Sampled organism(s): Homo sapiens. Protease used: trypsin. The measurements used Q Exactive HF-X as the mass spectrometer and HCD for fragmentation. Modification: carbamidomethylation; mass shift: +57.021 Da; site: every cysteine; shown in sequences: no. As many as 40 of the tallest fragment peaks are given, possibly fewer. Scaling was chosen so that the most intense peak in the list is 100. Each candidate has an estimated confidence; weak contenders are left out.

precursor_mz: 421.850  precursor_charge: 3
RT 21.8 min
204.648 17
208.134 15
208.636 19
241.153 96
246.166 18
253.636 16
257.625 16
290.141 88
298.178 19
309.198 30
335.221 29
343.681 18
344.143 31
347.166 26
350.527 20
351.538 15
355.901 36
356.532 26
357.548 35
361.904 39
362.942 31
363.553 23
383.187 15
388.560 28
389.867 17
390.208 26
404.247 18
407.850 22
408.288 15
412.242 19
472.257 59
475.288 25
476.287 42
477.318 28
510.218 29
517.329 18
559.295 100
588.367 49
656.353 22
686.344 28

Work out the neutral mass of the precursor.
Result 1262.528 Da; calc: (m/z − 1.00728) × 3.

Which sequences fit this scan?
R[Label:13C(6)]T[Phospho]PS[Phospho]PSYQR[Label:13C(6)] (confidence 99%)

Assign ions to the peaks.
{"246.166": "b2-H3PO4", "309.198": "y2", "344.143": "b2", "472.257": "y3", "510.218": "b4-H3PO4", "559.295": "y4", "656.353": "y5"}

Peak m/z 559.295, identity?
The identity of the m/z 559.295 peak is y4: the last 4 residues (SYQR), charge 1+.

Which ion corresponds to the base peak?
Peak m/z 559.295 -> y4: the last 4 residues (SYQR), charge 1+.

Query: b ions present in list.
b2.